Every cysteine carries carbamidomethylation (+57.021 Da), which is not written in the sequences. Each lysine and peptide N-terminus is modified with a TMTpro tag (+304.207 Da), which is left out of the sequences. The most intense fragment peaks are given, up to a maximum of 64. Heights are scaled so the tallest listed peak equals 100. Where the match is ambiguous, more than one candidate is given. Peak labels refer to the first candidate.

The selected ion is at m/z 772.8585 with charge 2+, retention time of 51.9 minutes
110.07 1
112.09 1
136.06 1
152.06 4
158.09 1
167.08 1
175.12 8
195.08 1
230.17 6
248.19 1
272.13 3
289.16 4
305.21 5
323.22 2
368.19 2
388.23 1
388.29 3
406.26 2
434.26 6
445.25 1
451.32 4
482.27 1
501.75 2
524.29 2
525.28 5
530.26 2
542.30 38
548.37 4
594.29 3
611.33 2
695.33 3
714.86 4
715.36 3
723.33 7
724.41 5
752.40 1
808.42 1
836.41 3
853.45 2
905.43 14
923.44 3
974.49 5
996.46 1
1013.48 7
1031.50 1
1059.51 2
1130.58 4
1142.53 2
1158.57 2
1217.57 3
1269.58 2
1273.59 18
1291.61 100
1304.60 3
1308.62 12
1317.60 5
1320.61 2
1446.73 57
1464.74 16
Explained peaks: 175.12 (y1 +R) | 289.16 (y2 +N) | 388.23 (y3 +V) | 445.25 (y4 +G) | 542.30 (y5 +P) | 434.26 (b1 +E) | 594.29 (b2 +C) | 723.33 (b3 +E) | 836.41 (b4 +L) | 158.09 (y1-NH3) | 272.13 (y2-NH3) | 525.28 (y5-NH3) | 611.33 (y6-H3PO4) | 724.41 (y7-H3PO4) | 853.45 (y8-H3PO4) | 1013.48 (y9-H3PO4) | 905.43 (b5-H3PO4) | 1059.51 (b7-H3PO4) | 1158.57 (b8-H3PO4) | 406.26 (a1) | 695.33 (a3) | 808.42 (a4) | 368.19 (int. PGVN) | 112.09 (immonium R-NH3) | 305.21 (whole tag)
Peptide matches:
1. ECELS(+79.97)PGVNR 0.99
Mods: phosphorylation on S5; Formula: C54[13C]7H103N16[15N]2O24PS; Precursor error: -0.1 ppm; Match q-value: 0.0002; Protein: Serrate RNA effector molecule homolog (Srrt, Q99MR6); Protein positions: 488-497; Protein's organism: Mus musculus; Neutral mass: 1543.702 Da; Order not fixed by the main ion series: none

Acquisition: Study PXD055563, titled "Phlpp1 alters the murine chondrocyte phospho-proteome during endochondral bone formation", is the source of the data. Sample origin: Mus musculus. Sample details: material: chondrocytes; extract: phosphopeptide enriched (Fe-NTA); fraction: 04. The proteins underwent trypsin digestion. The instrument used was Orbitrap Fusion Lumos.